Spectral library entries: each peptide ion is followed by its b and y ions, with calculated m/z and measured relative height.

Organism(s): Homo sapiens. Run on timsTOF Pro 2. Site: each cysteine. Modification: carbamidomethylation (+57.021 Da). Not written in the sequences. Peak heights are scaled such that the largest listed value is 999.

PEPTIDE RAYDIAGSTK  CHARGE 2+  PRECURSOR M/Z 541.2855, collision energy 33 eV
248.160 999 y2
335.193 550 y3
392.214 65 y4
463.251 615 y5
506.236 456 b4
619.320 355 b5
690.357 572 b6
691.362 514 y7
747.378 500 b7
834.410 297 b8
935.458 500 b9

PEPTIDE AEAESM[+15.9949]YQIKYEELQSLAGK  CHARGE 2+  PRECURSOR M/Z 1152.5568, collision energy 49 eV
204.134 999 y2
388.255 596 y4
475.287 86 y5
603.346 596 y6
635.234 759 b6
926.356 596 b8
1039.440 279 b9
1167.535 509 b10

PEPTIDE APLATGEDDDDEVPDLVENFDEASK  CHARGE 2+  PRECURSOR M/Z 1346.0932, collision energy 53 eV
755.357 414 b8
810.363 577 y7
939.405 999 y8
1038.474 569 y9
1328.549 357 b13
1363.638 357 y12

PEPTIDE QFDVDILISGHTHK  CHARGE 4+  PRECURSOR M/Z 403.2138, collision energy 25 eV
284.172 478 y2
333.670 565 y6^2+
385.219 596 y3
390.212 440 y7^2+
391.161 199 b3
490.230 652 b4
522.278 335 y4
579.300 279 y5
605.257 527 b5
666.332 999 y6
718.341 304 b6
779.416 490 y7
892.500 192 y8

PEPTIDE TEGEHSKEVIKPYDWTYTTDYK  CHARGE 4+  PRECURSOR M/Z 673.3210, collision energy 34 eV
526.251 267 y4
554.221 742 b5
627.298 969 y5
668.349 999 b12^2+
769.348 742 b7
790.362 989 y6
790.867 702 y12^2+
891.409 702 y7
900.434 702 b15^2+
1077.489 673 y8
1110.543 277 b10
1452.632 287 y11

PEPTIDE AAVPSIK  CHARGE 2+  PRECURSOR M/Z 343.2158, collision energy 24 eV
260.197 190 y2
339.203 277 b4
347.229 236 y3
444.282 999 y4
543.350 209 y5
614.387 319 y6

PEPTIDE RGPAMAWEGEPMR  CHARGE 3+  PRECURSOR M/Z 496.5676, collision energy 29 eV
306.159 752 y2
382.220 464 b4
403.212 999 y3
513.260 740 b5
532.255 623 y4
584.297 452 b6
589.260 129 y10^2+
589.276 359 y5
718.319 311 y6
770.377 329 b7
899.419 311 b8
904.398 300 y7

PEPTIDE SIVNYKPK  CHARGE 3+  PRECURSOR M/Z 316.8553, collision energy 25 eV
244.166 351 y2
325.187 578 y5^2+
372.261 431 y3
535.324 348 y4
649.367 999 y5
748.435 153 y6

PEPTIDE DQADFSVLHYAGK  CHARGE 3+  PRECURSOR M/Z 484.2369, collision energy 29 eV
244.093 476 b2
275.171 548 y3
344.692 856 y6^2+
394.227 578 y7^2+
430.157 253 b4
437.743 489 y8^2+
438.235 282 y4
511.277 548 y9^2+
568.790 814 y10^2+
575.294 999 y5
604.309 460 y11^2+
624.288 38 b11^2+
688.378 734 y6
787.446 472 y7
874.478 257 y8
1021.547 337 y9
1136.573 274 y10